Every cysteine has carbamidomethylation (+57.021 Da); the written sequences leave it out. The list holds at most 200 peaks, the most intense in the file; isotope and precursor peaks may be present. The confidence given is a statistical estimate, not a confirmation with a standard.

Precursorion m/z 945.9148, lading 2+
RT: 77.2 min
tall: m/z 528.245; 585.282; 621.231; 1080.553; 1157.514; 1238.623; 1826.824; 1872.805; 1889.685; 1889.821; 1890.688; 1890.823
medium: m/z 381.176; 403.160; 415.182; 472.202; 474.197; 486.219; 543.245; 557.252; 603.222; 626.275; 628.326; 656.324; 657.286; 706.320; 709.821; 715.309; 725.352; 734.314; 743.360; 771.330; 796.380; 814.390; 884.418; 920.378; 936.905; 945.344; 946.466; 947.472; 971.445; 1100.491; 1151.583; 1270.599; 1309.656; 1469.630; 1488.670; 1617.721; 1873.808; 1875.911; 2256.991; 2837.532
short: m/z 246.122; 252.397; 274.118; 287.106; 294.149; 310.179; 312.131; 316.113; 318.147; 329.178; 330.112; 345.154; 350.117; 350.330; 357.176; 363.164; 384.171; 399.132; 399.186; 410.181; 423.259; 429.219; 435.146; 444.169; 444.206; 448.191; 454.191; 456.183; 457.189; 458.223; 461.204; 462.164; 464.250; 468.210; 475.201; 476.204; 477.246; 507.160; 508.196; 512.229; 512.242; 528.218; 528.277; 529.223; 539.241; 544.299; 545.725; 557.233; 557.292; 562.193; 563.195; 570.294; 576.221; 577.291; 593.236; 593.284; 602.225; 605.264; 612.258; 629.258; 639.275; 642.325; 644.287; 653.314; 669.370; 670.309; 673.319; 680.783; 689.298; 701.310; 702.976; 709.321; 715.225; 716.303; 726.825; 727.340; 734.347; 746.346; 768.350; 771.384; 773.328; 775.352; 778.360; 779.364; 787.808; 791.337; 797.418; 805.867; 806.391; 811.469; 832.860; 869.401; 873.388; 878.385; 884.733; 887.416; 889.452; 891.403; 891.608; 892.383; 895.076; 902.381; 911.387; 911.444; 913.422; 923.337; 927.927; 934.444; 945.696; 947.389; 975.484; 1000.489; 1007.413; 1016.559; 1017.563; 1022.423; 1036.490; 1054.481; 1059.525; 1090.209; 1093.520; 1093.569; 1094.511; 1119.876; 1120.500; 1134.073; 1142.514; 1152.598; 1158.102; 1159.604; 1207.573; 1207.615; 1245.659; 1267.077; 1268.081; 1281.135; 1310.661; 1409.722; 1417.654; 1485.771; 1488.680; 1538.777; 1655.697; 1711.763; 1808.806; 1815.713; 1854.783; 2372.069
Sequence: SWEAM(ox)LGESLNEFSM(ox)K
Conf.: 99%
Modified residues: oxidation on M5 and oxidation on M15 | Molecular formula: C81H123N19O29S2 | Precursor error: -1.3 ppm | Backbone bonds with an ion: 13 of 15 | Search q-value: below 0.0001 | Residues whose order the peaks leave open: S1-W2, M15-K16
Peaks accounted for: y2 (294.149), y3 (381.176), y4 (528.245), y5 (657.286), y6 (771.330), y7 (884.418), y8 (971.445), y8^2 (486.219), y9 (1100.491), y10 (1157.514), y11 (1270.599), y12 (1417.654), y12^2 (709.321), y13 (1488.670), y14 (1617.721), b2 (274.118), b3 (403.160), b4 (474.197), b5 (621.231), b6 (734.314), b7 (791.337), b8 (920.378), b9 (1007.413), b10 (1120.500), y3-H2O (363.164), y4-CH4SO (464.250), y5-H2O (639.275), y9-CH4SO (1036.490), y10-CH4SO (1093.520), b4-H2O (456.183), b5-CH4SO (557.233), b5-H2O (603.222), b6-H2O (716.303), b7-CH4SO (727.340), b7-H2O (773.328), a2 (246.122), a5 (593.236), a6 (706.320), a8 (892.383), p-H2O^2 (936.905), p (1890.823), internal M(ox)LG (318.147), internal LNE (357.176), internal ESLN (444.206), internal EAM(ox)L (461.204), b4 iso1 (475.201), b4 iso2 (476.204)

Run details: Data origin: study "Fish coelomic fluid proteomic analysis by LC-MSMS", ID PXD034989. Proteolysis was carried out with trypsin. Note that the instrument was timsTOF Pro.